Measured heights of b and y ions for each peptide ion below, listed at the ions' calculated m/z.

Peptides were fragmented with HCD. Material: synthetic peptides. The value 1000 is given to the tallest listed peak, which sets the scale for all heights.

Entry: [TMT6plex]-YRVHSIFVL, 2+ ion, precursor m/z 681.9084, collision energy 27
[1132.6465:20] (b7)
[985.5781:30] (b6)
[785.4620:20] (b4)
[715.4138:10] (y6)
[648.4031:20] (b3)
[616.3611:1000] (b8^2)
[566.8269:680] (b7^2)
[549.3347:10] (b2)
[493.2927:220] (b6^2)
[436.7506:60] (b5^2)
[393.2336:50] (b1)
[231.1703:40] (y2)

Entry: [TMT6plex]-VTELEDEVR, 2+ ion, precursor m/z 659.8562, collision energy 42
[1045.5251:170] (b7)
[990.4738:210] (y8)
[916.4825:610] (b6)
[889.4261:80] (y7)
[801.4556:180] (b5)
[760.3835:180] (y6)
[672.4130:320] (b4)
[647.2995:60] (y5)
[559.3289:690] (b3)
[518.2569:200] (y4)
[430.2863:170] (b2)
[403.2299:590] (y3)
[329.2386:330] (b1)
[274.1874:1000] (y2)
[175.1190:920] (y1)

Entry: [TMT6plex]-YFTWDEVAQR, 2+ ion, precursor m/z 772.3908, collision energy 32
[1241.6040:230] (b8)
[1170.5669:340] (b7)
[1151.5480:570] (y9)
[1071.4985:630] (b6)
[1004.4796:240] (y8)
[942.4559:1000] (b5)
[903.4319:250] (y7)
[827.4290:90] (b4)
[717.3526:110] (y6)
[641.3496:260] (b3)
[602.3256:880] (y5)
[540.3019:330] (b2)
[473.2831:240] (y4)
[393.2336:540] (b1)
[374.2146:110] (y3)
[303.1775:60] (y2)
[175.1190:520] (y1)

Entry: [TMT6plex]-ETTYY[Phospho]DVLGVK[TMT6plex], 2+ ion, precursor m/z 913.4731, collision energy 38
[1467.7334:40] (y10)
[1450.6704:80] (b10)
[1366.6857:40] (y9)
[1351.6021:60] (b9)
[1294.5806:100] (b8)
[1265.6381:50] (y8)
[1181.4965:120] (b7)
[1102.5747:70] (y7)
[1082.4281:340] (b6)
[967.4011:60] (b5)
[859.5450:80] (y6)
[744.5181:290] (y5)
[724.3715:150] (b4)
[645.4497:290] (y4)
[561.3082:210] (b3)
[532.3656:570] (y3)
[475.3441:160] (y2)
[460.2605:220] (b2)
[376.2757:1000] (y1)
[359.2128:420] (b1)

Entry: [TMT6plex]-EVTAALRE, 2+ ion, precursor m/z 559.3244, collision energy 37
[814.4872:44] (b6)
[759.4359:75] (y7)
[701.4031:198] (b5)
[660.3675:34] (y6)
[630.3660:131] (b4)
[559.3198:1000] (y5)
[488.2827:10] (y4)
[485.7978:46] (b7^2)
[458.2812:32] (b2)
[417.2456:6] (y3)
[359.2128:58] (b1)
[304.1616:10] (y2)
[280.1635:2] (y5^2)
[148.0604:8] (y1)

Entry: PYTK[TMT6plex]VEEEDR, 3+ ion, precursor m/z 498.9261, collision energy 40
[1133.6000:10] (y7)
[776.3421:300] (y6)
[719.4290:10] (b4)
[699.3591:530] (y9^2)
[677.2737:330] (y5)
[617.8275:710] (y8^2)
[567.3036:260] (y7^2)
[548.2311:330] (y4)
[419.1885:210] (y3)
[362.1711:70] (b3)
[360.2181:140] (b4^2)
[290.1459:460] (y2)
[261.1234:300] (b2)
[175.1190:1000] (y1)

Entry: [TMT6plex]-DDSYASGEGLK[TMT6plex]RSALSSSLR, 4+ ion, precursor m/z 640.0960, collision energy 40
[1111.4741:20] (b9)
[1054.4526:59] (b8)
[1006.0603:20] (y17^2)
[924.5287:78] (y16^2)
[889.0101:98] (y15^2)
[868.3886:39] (b6)
[845.4941:59] (y14^2)
[820.4523:157] (y8)
[795.0884:98] (b19^3)
[791.4117:59] (b11^2)
[781.3566:137] (b5)
[757.3937:78] (b18^3)
[752.4620:59] (y12^2)
[738.3956:78] (y19^3)
[733.4203:78] (y7)
[728.3830:59] (b17^3)
[710.3195:353] (b4)
[700.0533:98] (y18^3)
[699.3723:59] (b16^3)
[671.0427:39] (y17^3)
[670.3616:39] (b15^3)
[662.3832:78] (y6)
[616.6882:39] (y16^3)
[593.0092:39] (y15^3)
[579.9772:39] (b12^3)
[563.9985:20] (y14^3)
[549.2991:177] (y5)
[547.2561:647] (b3)
[544.9913:20] (y13^3)
[501.9771:274] (y12^3)
[488.7803:39] (y9^2)
[462.2671:78] (y4)
[460.2241:588] (b2)
[375.2350:39] (y3)
[345.1971:274] (b1)
[288.2030:59] (y2)
[175.1190:1000] (y1)